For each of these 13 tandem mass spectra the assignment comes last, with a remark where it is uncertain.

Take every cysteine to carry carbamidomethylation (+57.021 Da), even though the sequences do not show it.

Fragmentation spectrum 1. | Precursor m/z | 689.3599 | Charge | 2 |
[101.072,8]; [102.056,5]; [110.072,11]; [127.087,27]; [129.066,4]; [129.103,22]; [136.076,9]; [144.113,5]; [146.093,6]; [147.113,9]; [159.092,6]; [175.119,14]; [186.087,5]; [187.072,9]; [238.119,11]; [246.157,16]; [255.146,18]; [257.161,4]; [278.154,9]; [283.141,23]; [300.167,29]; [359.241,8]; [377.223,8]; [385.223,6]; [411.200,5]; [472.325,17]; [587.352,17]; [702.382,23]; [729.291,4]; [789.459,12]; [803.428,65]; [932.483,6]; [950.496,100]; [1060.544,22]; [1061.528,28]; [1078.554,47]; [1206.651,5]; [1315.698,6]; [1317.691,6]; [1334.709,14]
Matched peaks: 175.119 is y1 | 246.157 is y2 | 359.241 is y3 | 472.325 is y4 | 587.352 is y5 | 702.382 is y6 | 803.428 is y7 | 950.496 is y8 | 1078.554 is y9 | 129.066 is b2 | 300.167 is b3 | 932.483 is y8-H2O | 1060.544 is y9-H2O | 1061.528 is y9-NH3 | 283.141 is b3-NH3 | 411.200 is b4-NH3 | 101.072 is a2
Candidate sequences:
1. AGK[Carbamyl]QFTDDLIAR	60%
2. [Carbamyl]-AGKQFTDDLIAR	30%
These differ only in where the modification sits.
Measured neutral mass: 1376.705 Da

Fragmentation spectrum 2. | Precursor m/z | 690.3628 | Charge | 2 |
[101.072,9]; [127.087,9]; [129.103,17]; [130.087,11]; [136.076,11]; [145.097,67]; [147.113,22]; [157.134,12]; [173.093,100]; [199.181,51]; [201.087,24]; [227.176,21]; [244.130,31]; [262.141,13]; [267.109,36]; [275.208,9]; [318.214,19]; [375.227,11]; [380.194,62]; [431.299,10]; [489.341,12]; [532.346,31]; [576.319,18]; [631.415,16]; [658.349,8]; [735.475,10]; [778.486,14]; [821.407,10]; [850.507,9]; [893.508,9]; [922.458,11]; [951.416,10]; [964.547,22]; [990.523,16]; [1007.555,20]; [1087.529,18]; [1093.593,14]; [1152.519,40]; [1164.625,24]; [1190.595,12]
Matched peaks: 147.113 is y1 | 318.214 is y2 | 431.299 is y3 | 532.346 is y4 | 631.415 is y5 | 778.486 is y6 | 893.508 is y7 | 1007.555 is y8 | 173.093 is b2 | 244.130 is b3 | 129.103 is y1-H2O | 130.087 is y1-NH3 | 990.523 is y8-NH3 | 145.097 is a2 | 201.087 is int(AE)
Candidate sequences:
1. TAAENDFVTLK[Carbamyl]K	90%
Formula: C60H98N16O21
Bonds covered: 10 of 11
Measured neutral mass: 1378.711 Da

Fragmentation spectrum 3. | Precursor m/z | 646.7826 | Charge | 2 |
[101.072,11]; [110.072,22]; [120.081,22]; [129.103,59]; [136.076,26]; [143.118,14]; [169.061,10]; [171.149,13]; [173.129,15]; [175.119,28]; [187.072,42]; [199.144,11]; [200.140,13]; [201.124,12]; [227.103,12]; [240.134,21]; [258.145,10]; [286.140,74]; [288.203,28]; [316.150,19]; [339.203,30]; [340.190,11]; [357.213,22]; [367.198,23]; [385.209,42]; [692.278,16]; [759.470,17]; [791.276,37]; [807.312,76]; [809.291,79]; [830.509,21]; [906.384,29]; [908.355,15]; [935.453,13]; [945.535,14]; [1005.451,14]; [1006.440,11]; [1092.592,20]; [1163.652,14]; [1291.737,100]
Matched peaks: 316.150 is y3 | 809.291 is y7 | 908.355 is y8 | 187.072 is b2 | 286.140 is b3 | 385.209 is b4 | 791.276 is y7-H2O | 169.061 is b2-H2O | 367.198 is b4-H2O | 258.145 is a3 | 357.213 is a4 | 101.072 is imm. Q
Candidate sequences:
1. EGVVVPDQEPEA with an aluminium ion in place of three protons (+23.958 Da) (unlocalised)	40%
Measured neutral mass: 1291.551 Da

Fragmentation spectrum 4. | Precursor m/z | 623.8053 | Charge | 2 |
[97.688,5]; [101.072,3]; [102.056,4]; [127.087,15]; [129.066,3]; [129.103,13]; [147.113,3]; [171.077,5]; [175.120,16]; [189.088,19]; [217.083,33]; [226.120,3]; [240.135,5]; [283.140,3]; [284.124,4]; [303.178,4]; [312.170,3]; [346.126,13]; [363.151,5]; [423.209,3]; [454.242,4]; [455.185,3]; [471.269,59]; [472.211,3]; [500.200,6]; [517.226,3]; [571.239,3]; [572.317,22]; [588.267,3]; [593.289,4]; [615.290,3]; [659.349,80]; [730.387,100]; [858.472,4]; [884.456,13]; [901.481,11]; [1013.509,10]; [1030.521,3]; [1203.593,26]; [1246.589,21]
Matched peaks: 175.120 is y1 | 303.178 is y2 | 471.269 is y4 | 572.317 is y5 | 659.349 is y6 | 730.387 is y7 | 901.481 is y8 | 217.083 is b2 | 346.126 is b3 | 517.226 is b4 | 588.267 is b5 | 454.242 is y4-NH3 | 884.456 is y8-NH3 | 1013.509 is y9-NH3 | 500.200 is b4-NH3 | 571.239 is b5-NH3 | 189.088 is a2 | 615.290 is precursor-NH3^2 | 101.072 is imm. Q | 102.056 is imm. E
Candidate sequences:
1. SEEK[Carbamyl]ASTPAQR	90%
Formula: C49H83N17O21
Bonds covered: 8 of 10
Measured neutral mass: 1245.596 Da

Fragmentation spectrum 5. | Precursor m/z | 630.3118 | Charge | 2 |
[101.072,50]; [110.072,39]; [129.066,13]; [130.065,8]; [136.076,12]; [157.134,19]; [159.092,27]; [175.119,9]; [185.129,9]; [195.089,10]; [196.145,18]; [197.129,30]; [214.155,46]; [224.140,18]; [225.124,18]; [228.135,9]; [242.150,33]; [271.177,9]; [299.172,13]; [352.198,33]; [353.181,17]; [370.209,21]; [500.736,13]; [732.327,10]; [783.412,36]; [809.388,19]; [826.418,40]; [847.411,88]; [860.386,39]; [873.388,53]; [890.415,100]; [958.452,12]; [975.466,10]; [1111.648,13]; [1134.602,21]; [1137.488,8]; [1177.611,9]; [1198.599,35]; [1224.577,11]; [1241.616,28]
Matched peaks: 175.119 is y1 | 890.415 is y8 | 242.150 is b2 | 370.209 is b3 | 826.418 is y8-CH4SO | 873.388 is y8-NH3 | 500.736 is y9-H2O^2 | 224.140 is b2-H2O | 225.124 is b2-NH3 | 352.198 is b3-H2O | 353.181 is b3-NH3 | 101.072 is a1 | 214.155 is a2 | 129.066 is int(AG)
Candidate sequences:
1. QIQPGDK[Carbamyl]M[Oxidation]AGR	35%
Measured neutral mass: 1258.609 Da

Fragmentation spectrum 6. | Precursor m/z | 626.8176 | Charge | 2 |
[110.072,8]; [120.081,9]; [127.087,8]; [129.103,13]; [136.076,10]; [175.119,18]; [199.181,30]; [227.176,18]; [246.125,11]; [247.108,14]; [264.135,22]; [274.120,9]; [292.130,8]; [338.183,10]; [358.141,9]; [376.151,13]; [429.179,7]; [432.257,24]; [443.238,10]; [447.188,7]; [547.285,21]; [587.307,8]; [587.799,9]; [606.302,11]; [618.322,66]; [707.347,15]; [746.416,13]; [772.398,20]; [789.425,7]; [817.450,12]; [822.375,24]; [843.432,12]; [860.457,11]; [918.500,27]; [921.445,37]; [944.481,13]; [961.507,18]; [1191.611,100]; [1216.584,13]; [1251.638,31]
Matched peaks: 175.119 is y1 | 432.257 is y4 | 547.285 is y5 | 618.322 is y6 | 789.425 is y7 | 860.457 is y8 | 961.507 is y9 | 292.130 is b2 | 772.398 is y7-NH3 | 843.432 is y8-NH3 | 944.481 is y9-NH3 | 274.120 is b2-H2O | 376.151 is b3-NH3 | 447.188 is b4-NH3 | 264.135 is a2 | 136.076 is imm. Y
Candidate sequences:
1. QYTAK[Carbamyl]ADSVAR	90%
Formula: C52H85N17O19
Bonds covered: 7 of 10
Measured neutral mass: 1251.621 Da

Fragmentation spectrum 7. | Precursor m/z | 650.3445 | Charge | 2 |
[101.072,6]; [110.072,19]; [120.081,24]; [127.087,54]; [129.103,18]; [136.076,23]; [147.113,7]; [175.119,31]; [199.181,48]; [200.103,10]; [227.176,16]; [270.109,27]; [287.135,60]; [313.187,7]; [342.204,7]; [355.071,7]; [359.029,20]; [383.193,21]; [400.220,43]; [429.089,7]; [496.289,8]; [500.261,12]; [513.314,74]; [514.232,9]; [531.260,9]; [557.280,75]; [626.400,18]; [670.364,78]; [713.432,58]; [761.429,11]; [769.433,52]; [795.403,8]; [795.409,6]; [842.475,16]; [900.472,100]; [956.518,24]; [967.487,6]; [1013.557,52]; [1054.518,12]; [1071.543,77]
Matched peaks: 175.119 is y1 | 500.261 is y5 | 557.280 is y6 | 670.364 is y7 | 769.433 is y8 | 900.472 is y9 | 1013.557 is y10 | 287.135 is b2 | 400.220 is b3 | 531.260 is b4 | 270.109 is b2-NH3 | 383.193 is b3-NH3 | 514.232 is b4-NH3
Candidate sequences:
1. DK[Carbamyl]IMVLGGGPNR	80%
2. [Carbamyl]-DKIMVLGGGPNR	10%
These differ only in where the modification sits.
Measured neutral mass: 1298.674 Da

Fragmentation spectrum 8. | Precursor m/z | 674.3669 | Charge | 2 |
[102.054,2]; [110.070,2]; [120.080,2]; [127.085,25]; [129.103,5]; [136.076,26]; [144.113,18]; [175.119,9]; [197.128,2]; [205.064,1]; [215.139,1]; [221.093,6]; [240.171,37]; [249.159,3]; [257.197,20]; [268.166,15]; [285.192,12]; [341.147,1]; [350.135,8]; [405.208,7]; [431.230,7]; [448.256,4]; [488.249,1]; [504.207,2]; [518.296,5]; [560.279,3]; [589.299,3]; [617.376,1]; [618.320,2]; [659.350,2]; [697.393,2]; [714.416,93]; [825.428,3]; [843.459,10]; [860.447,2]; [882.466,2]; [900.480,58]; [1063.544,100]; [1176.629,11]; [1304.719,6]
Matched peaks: 175.119 is y1 | 405.208 is y3 | 518.296 is y4 | 714.416 is y6 | 843.459 is y7 | 900.480 is y8 | 1063.544 is y9 | 1176.629 is y10 | 285.192 is b2 | 448.256 is b3 | 697.393 is y6-NH3 | 882.466 is y8-H2O | 268.166 is b2-NH3 | 431.230 is b3-NH3 | 488.249 is b4-NH3 | 144.113 is a1 | 257.197 is a2 | 197.128 is int(PV) | 215.139 is int(IT) | 221.093 is int(YG) | 350.135 is int(YGE) | 102.054 is imm. E | 136.076 is imm. Y
Candidate sequences:
1. K[Carbamyl]LYGEPVITER	85%
Formula: C60H98N16O19
Bonds covered: 8 of 10
Measured neutral mass: 1346.719 Da

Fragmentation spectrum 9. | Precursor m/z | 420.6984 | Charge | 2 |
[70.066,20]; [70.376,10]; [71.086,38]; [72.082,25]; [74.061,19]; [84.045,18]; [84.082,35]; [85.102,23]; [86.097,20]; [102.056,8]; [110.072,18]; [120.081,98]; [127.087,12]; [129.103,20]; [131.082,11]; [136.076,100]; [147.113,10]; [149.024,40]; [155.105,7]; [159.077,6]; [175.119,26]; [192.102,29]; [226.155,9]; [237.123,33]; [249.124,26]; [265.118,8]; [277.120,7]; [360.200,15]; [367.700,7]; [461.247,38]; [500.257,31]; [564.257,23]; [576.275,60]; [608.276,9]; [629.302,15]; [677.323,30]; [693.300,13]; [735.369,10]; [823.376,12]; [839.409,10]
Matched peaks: 175.119 is y1 | 360.200 is y4 | 461.247 is y5 | 576.275 is y6 | 677.323 is y7 | 265.118 is b2 | 237.123 is a2 | 74.061 is imm. T | 136.076 is imm. Y
Candidate sequences:
1. YTDTGAGR	90%
Formula: C34H53N11O14
Bonds covered: 5 of 7
Measured neutral mass: 839.382 Da

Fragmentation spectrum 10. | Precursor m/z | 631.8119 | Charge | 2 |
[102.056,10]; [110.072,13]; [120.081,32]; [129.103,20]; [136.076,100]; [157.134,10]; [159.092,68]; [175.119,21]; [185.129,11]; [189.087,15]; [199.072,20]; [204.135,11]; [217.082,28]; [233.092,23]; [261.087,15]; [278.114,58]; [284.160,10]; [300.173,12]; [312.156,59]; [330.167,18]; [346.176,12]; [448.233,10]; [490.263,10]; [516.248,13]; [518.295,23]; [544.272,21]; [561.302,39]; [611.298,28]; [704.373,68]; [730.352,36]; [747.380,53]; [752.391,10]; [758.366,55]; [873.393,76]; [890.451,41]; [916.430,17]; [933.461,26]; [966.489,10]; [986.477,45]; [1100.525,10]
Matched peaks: 204.135 is y2 | 490.263 is y4 | 561.302 is y5 | 747.380 is y6 | 933.461 is y7 | 217.082 is b2 | 330.167 is b3 | 516.248 is b4 | 129.103 is y1-H2O | 544.272 is y5-NH3 | 730.352 is y6-NH3 | 916.430 is y7-NH3 | 199.072 is b2-H2O | 312.156 is b3-H2O | 189.087 is a2 | 159.092 is imm. W
Candidate sequences:
1. DTLWWADK[Carbamyl]GK	90%
Formula: C58H83N15O17
Bonds covered: 6 of 9
Measured neutral mass: 1261.609 Da

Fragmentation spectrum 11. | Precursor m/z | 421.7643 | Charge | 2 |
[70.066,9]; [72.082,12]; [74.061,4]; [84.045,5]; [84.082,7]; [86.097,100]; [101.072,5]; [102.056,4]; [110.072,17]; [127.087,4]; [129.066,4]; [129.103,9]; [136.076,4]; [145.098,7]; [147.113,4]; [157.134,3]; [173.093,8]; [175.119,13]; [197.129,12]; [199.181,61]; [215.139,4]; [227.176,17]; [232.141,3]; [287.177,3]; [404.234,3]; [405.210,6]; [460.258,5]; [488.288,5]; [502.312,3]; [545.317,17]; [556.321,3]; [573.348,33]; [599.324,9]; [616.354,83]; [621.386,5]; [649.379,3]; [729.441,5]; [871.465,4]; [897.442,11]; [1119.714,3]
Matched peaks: 175.119 is y1 | 545.317 is y5 | 616.354 is y6 | 729.441 is y7 | 227.176 is b2 | 599.324 is y6-NH3 | 199.181 is a2 | 101.072 is int(AG-CO) | 129.066 is int(AG) | 86.097 is imm. L/I
Candidate sequences:
1. IIAGAK[Carbamyl]AR	90%
Formula: C36H67N13O10
Bonds covered: 4 of 7
Measured neutral mass: 841.514 Da

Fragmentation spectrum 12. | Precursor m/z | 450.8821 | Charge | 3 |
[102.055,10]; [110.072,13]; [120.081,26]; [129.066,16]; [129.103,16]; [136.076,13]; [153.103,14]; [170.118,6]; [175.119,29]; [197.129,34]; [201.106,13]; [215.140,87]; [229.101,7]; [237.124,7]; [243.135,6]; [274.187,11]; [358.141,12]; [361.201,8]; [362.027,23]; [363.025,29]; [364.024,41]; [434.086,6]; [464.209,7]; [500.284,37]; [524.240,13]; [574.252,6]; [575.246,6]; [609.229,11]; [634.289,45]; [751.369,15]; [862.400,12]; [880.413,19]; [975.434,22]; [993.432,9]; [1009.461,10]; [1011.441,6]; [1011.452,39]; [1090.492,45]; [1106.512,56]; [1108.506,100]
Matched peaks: 175.119 is y1 | 274.187 is y2 | 524.240 is y4 | 751.369 is y6 | 880.413 is y7 | 1011.452 is y8 | 1108.506 is y9 | 243.135 is b2 | 634.289 is y5-H2O | 862.400 is y7-H2O | 1090.492 is y9-H2O | 102.055 is a1 | 215.140 is a2 | 201.106 is int(PM-CO) | 229.101 is int(PM) | 358.141 is int(PME)
Candidate sequences:
1. EIPMEVQPEVR + an aluminium ion in place of three protons (+23.958 Da) (site open)	90%
Measured neutral mass: 1349.624 Da

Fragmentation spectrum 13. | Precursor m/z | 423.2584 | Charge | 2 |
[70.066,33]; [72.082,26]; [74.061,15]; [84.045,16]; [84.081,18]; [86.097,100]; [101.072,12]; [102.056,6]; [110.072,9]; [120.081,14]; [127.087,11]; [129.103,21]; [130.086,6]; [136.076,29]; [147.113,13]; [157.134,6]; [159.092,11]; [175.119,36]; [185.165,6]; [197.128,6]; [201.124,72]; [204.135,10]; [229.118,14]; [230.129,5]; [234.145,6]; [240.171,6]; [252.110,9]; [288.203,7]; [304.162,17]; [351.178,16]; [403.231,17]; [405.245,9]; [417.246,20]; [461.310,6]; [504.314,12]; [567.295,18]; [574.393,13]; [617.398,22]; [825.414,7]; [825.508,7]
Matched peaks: 147.113 is y1 | 234.145 is y2 | 405.245 is y3 | 504.314 is y4 | 617.398 is y5 | 229.118 is b2 | 129.103 is y1-H2O | 130.086 is y1-NH3 | 201.124 is a2 | 72.082 is imm. V | 84.081 is imm. K-NH3 | 86.097 is imm. L/I
Candidate sequences:
1. DIIVK[Carbamyl]SK	75%
Measured neutral mass: 844.502 Da

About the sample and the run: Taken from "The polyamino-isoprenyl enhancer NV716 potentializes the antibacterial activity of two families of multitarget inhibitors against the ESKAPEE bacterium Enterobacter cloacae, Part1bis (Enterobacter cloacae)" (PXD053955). The sample was sourced from Enterobacter cloacae. Enzyme: trypsin. The data come from Q Exactive Plus. Peaks come from MaxQuant's processed lists, in which most multiply charged fragments are given as 1+.